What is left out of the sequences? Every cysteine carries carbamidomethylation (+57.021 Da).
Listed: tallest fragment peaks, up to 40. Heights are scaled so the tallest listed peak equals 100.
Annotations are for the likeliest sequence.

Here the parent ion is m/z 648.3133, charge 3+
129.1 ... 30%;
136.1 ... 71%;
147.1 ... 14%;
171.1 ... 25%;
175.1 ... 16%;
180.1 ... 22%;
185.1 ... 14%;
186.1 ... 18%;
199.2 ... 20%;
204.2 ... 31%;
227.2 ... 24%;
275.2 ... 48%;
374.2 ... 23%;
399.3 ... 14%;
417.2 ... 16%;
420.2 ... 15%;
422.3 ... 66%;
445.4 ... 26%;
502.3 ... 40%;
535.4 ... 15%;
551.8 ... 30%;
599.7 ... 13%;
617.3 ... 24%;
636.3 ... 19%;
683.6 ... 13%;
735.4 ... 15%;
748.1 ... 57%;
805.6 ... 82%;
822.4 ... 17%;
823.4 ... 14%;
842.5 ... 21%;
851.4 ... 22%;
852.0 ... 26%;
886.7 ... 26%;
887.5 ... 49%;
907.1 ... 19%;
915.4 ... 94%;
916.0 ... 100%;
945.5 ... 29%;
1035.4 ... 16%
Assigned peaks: y1+ at 147.1, y4+ at 502.3, y5+ at 617.3, y9++ at 551.8, y12++ at 748.1, y13++ at 805.6, y15++ at 915.4, b2+ at 171.1, y1-H2O+ at 129.1, imm(Y) at 136.1
Top candidate: LGYDNYDRDLTDAQRK (99%)
Theoretical neutral mass: 1941.9181 Da | Mass error: +0.0 ppm | Cleavages seen: 8 of 15 | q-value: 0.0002 | From protein: Glutamate--tRNA ligase (gltX, A0QUY7) | Location: 129-144 | Measured neutral mass: 1941.918 Da | Residues the ladder does not order: N5-D7, R8-T11, A13-R15

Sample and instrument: Sample source (organism): Mycolicibacterium smegmatis. The sample: material: whole cells; medium: Middlebrook 7H9; time: mid-exponential phase (OD600 0.8); genotype: nagA deletion mutant. The proteins had been digested by trypsin. The peptides were measured on Orbitrap Fusion. The fragment scans are low resolution (about ±0.5 m/z).